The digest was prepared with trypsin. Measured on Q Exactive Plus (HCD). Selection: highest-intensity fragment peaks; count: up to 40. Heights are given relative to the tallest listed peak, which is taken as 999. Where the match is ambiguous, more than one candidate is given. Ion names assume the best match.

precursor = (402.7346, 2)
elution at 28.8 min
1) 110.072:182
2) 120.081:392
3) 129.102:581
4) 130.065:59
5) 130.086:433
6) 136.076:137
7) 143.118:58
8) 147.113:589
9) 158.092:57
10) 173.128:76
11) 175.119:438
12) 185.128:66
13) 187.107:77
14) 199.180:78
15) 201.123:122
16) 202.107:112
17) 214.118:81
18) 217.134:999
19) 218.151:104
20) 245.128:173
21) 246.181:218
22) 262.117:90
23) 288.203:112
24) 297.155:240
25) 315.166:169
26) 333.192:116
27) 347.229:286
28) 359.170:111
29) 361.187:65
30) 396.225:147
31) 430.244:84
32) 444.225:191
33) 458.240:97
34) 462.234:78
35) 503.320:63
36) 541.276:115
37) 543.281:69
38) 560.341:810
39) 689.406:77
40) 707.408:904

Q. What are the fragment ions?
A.
m/z 120.081: immonium F
m/z 129.102: y1-H2O
m/z 130.086: y1-NH3
m/z 147.113: y1
m/z 173.128: int VT-CO
m/z 201.123: int VT
m/z 214.118: int GGV
m/z 217.134: a2
m/z 245.128: b2
m/z 246.181: y2
m/z 262.117: int FGG
m/z 315.166: int GGVT
m/z 347.229: y3
m/z 359.170: b4
m/z 361.187: int FGGV
m/z 430.244: a5
m/z 458.240: b5
m/z 503.320: y5
m/z 541.276: b6-H2O
m/z 560.341: y6
m/z 707.408: y7

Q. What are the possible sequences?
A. PFGGVTVK, probability 0.99

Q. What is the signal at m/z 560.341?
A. m/z 560.341, ion y6, the last 6 residues (GGVTVK), charge 1+.